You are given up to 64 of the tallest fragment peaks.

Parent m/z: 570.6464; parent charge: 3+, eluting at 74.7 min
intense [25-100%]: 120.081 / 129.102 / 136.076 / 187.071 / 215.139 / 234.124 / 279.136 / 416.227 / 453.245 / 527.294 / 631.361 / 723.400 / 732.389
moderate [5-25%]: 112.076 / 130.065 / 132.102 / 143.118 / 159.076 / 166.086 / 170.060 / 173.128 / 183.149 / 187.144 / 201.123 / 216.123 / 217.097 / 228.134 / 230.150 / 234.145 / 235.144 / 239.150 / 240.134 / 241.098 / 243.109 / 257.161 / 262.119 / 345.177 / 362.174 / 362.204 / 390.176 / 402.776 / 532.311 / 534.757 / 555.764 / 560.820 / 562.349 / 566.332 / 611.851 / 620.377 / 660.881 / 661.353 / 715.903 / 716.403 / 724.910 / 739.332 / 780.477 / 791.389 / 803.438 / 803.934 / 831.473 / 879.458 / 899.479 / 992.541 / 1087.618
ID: NFQVTKLFAEAVQKS, probability 99%
Modifications: none
Chemical formula: C78H124N20O23
Theoretical neutral mass: 1708.9148 Da
Error: +1.5 ppm
Explained intensity: 32%
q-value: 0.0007
Taxon: Homo sapiens
Order not fixed by the main ion series: N1-F2, V4-T5, A11-V12, K14-S15
Peaks accounted for: 234.145 is y2+, 362.204 is y3+, 532.311 is y5+, 661.353 is y6+, 732.389 is y7+, 879.458 is y8+, 992.541 is y9+, 560.820 is y10++, 660.881 is y12++, 724.910 is y13++, 262.119 is b2+, 390.176 is b3+, 831.473 is b7+, 345.177 is y3-NH3+, 715.903 is y13-H2O++, 234.124 is a2+, 120.081 is Imm-F, 716.403 is y13-H2O++ isotope

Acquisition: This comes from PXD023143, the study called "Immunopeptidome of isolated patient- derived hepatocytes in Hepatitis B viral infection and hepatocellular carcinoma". Source species: Homo sapiens. The study maps HLA class I peptides presented by primary hepatocytes isolated from liver tissue of patients with HBV infection and/or hepatocellular carcinoma, to find HBV-derived and tumour-associated antigen peptides for immunotherapy. Hepatocytes from tumour-free and tumour tissues were isolated without perfusion, HLA-I complexes were immunoprecipitated, and the eluted peptides were identified by LC-MS/MS. Experimental condition: extract: HLA-I bound peptides (immunoprecipitation). Data were acquired on peptides that had not been treated with a protease. Spectra from Orbitrap Fusion Lumos, fragmentation method HCD.